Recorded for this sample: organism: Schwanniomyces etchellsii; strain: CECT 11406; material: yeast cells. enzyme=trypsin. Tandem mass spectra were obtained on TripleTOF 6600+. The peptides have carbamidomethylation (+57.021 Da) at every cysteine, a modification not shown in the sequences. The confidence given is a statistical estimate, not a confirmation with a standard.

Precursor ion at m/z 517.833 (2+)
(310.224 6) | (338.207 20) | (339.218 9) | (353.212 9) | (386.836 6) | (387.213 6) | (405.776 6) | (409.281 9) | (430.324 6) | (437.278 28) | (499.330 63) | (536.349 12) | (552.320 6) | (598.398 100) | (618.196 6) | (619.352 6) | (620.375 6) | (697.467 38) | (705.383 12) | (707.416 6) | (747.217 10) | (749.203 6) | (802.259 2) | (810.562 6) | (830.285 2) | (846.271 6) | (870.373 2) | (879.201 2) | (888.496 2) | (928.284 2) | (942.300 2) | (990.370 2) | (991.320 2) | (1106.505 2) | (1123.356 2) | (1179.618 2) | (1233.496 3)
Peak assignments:
499.330 y5
598.398 y6 +V
697.467 y7 +V
810.562 y8 +L
405.776 y8++
338.207 b3 +[-17.0265]-QIL
437.278 b4 +V
536.349 b5 +V
Sequence: [-17.0265]-QILVVPVGVK
Match probability: 0.90
Also possible: n/a
Molecular formula: C50H87N11O12
Theoretical neutral mass: 1033.6536 Da
Explained intensity: 65%
Bond coverage: 4 of 9
Neutral mass: 1033.651 Da
Residues whose order the peaks leave open: Q1-I2, P6-K10